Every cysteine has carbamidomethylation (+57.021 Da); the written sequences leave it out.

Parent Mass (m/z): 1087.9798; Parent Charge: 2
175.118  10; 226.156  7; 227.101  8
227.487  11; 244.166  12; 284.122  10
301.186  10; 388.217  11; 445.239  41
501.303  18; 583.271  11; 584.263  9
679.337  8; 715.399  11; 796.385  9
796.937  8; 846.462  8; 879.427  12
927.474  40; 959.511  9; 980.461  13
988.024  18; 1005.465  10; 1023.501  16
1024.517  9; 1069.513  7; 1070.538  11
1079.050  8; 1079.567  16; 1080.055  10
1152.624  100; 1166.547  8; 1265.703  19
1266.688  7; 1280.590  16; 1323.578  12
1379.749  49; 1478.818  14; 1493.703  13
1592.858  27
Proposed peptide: TEQCYNVNWTAESFPSNK
Est. probability: 0.90
Molecular formula: C94H135N25O33S
Theoretical neutral mass: 2173.9375 Da
Mass error: +3.5 ppm
Measured neutral mass: 2173.945 Da
Interpreted peaks: 445.239: y4+; 679.337: y6+; 879.427: y8+; 980.461: y9+; 1166.547: y10+; 1280.590: y11+; 1493.703: y13+
Probable second peptide in the scan: AEGPEVNVNLPKPDVDISGPK, charge 2, m/z 1088.07; its peaks: 244.166: y2+; 301.186: y3+; 388.217: y4+; 501.303: y5+; 583.271: b6+; 715.399: y7+; 796.385: b8+; 927.474: y9+; 1152.624: y11+; 1265.703: y12+; 1379.749: y13+; 1478.818: y14+; 1592.858: y15+

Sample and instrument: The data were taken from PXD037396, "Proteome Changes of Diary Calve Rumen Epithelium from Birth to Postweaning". The sample material stems from Bos taurus. Conditions of this sample: strain: Holstein; material: rumen epithelium. Proteolysis: trypsin. Precursors were fragmented using HCD; instrument: Q Exactive HF.